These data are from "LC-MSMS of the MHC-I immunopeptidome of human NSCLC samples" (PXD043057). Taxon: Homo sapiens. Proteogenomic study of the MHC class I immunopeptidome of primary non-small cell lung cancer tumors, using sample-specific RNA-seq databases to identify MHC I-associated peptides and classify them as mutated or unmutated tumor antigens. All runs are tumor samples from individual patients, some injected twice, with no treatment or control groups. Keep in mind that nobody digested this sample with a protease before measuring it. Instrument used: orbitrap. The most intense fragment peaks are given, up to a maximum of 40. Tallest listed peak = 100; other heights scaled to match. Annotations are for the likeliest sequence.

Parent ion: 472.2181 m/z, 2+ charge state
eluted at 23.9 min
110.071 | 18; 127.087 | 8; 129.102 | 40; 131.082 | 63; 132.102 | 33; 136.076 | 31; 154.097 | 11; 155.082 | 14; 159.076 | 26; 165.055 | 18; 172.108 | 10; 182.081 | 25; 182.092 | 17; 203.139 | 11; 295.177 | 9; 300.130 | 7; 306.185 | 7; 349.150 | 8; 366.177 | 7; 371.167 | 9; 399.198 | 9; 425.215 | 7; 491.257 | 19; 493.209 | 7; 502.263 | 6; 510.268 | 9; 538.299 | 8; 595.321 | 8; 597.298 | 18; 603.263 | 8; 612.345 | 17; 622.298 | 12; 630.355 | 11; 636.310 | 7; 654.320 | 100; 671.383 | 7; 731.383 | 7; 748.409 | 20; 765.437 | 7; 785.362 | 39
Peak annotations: 131.082 a2, 136.076 immonium Y, 159.076 b2, 182.081 y1, 510.268 y4, 597.298 y5, 636.310 y6-H2O, 654.320 y6, 785.362 y7
Shortlist:
1) SAMGSATRY - 0.99
Molecular formula: C38H62N12O14S | Calculated mass: 942.4229 Da | Intensity explained: 46% | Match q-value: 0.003 | Taxon: Homo sapiens | Precursor neutral mass: 942.422 Da | Order taken from the database: S1-A2, A6-R8